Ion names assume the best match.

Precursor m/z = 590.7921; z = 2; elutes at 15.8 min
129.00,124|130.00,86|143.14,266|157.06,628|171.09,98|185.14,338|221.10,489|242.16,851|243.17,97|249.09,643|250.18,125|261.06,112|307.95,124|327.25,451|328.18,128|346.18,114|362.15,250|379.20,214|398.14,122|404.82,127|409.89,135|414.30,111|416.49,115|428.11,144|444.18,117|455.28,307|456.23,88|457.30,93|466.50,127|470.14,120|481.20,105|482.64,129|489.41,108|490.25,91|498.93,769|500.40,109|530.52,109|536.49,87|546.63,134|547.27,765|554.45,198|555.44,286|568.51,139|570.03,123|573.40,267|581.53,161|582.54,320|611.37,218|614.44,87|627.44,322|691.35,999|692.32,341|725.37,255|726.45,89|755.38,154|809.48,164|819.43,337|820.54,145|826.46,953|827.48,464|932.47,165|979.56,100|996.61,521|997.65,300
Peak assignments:
157.06: y1-H2O
221.10: a2
249.09: b2
346.18: y6 2+
362.15: b3 or y3-NH3
379.20: y3
691.35: y6
692.32: y6 M+1
819.43: y7
820.54: y7 M+1
932.47: y8
Best hit: TFIQPSQGM[+15.9949]R
P(correct): 0.90
PTMs: oxidation on M9 | Elemental formula: C50H81N15O16S | Theoretical neutral mass: 1179.5706 Da | Precursor mass error: -0.8 ppm | Cleavages seen: 4 of 9 | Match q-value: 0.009 | Protein match: Amidophosphoribosyltransferase (purF, B8I493) | Location: 343-352 | Residues whose order the peaks leave open: T1-F2, P5-Q7, G8-R10

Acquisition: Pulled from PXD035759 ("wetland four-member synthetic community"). Conditions of this sample: organism: Ruminiclostridium cellulolyticum + Desulfovibrio vulgaris + Methanospirillum hungatei + Methanosaeta concilii; strain: H10 + Hildenborough + JF-1 + GP6; material: cells (quad-culture cell pellet); medium: modified VM medium with 10 g/L cellulose. The proteins underwent trypsin digestion. Fragmentation was carried out by HCD, with LTQ Orbitrap Elite as the instrument. Fragment masses are of low resolution, good to about 0.5 m/z.